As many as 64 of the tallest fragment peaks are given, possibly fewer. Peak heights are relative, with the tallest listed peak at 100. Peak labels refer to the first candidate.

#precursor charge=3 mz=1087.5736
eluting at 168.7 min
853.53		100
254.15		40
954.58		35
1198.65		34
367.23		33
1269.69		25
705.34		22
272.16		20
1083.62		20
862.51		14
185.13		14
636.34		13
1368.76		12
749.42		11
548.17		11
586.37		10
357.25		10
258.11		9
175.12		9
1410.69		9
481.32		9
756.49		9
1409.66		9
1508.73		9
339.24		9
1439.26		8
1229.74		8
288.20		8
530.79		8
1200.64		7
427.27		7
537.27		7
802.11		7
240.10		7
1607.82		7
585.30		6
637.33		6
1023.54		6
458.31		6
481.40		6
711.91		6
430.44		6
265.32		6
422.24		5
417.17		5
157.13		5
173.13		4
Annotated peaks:
175.12  y1 +R
288.20  y2 +L
458.31  y4 +AV
586.37  y5 +Q
853.53  y8 +PAV
427.27  y8^2
954.58  y9 +T
1083.62  y10 +E
1198.65  y11 +D
1269.69  y12 +A
1368.76  y13 +V
185.13  b2 +AL
272.16  b3 +S
254.15  b3-H2O
367.23  b4-H2O
157.13  a2
240.10  int. EQ-H2O
258.11  int. EQ
417.17  int. ADET
422.24  int. IPPN
548.17  int. C(cm)EQE
636.34  int. PPNIDV
Peptide matches: {"ALSIPPNIDVLLC(cm)EQEVVADETPAVQAVLR": 0.90}
Modifications: carboxymethylation on C13 | Elemental formula: C143H238N36O48S | Mass error: -0.6 ppm | Matched intensity: 67% | Backbone bonds with an ion: 12 of 29 | Order not fixed by the main ion series: A1-L2, I4-V17, P23-V25, A27-V28

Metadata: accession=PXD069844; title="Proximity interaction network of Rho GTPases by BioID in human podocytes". The sample was prepared from Homo sapiens. Conditions of this sample: material: immortalized podocytes, streptavidin pulldown. The peptides result from digestion with trypsin. The spectra were recorded on Orbitrap Fusion.